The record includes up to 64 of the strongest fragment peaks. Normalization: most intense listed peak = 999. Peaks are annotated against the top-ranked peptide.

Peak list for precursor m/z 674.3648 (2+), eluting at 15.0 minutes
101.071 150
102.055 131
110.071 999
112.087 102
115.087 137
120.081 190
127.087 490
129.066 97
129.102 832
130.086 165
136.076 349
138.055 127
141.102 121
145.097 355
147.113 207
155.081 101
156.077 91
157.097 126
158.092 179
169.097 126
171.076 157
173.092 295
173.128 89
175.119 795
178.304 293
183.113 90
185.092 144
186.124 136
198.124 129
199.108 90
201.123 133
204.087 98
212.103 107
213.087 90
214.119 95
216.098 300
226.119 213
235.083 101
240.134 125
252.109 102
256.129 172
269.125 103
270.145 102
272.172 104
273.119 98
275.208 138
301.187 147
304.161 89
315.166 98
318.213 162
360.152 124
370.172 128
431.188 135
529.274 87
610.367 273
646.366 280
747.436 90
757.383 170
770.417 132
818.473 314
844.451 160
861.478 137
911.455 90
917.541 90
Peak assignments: none made
Hits: unassigned

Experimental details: The sample was sourced from Scylla paramamosain. Protein cleavage by trypsin. Precursors were fragmented using HCD; instrument: Orbitrap Fusion Lumos.